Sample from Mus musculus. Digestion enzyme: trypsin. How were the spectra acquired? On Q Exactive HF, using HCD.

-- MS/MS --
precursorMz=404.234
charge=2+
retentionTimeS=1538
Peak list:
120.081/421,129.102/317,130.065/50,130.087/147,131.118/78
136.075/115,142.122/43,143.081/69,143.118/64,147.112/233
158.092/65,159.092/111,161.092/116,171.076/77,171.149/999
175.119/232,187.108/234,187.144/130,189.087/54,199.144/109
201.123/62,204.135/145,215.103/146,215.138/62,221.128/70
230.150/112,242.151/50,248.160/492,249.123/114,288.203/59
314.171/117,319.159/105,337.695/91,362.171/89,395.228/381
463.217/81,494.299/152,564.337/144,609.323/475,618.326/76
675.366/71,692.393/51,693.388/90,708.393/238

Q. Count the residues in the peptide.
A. Residue count: 7.

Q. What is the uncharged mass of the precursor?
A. Subtract 1.00728 from the m/z and multiply the result by 2: 806.453 Da.

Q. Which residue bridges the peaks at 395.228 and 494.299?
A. Here the gap is 99.071, a match for valine (V) with its residue mass of 99.068.

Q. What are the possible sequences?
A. VVDVFTK (99%)

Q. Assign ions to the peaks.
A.
Imm-F: 120.081
y1-18: 129.102
y1-17: 130.087
y1: 147.112
a2: 171.149
internal VD-28: 187.108
b2: 199.144
internal VD: 215.103
internal FT-28: 221.128
y2-18: 230.150
y2: 248.160
internal FT: 249.123
b3: 314.171
internal DVF: 362.171
y3: 395.228
internal DVFT: 463.217
y4: 494.299
y5: 609.323
y6: 708.393

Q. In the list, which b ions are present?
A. b2 and b3.

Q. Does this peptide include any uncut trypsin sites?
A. There are none.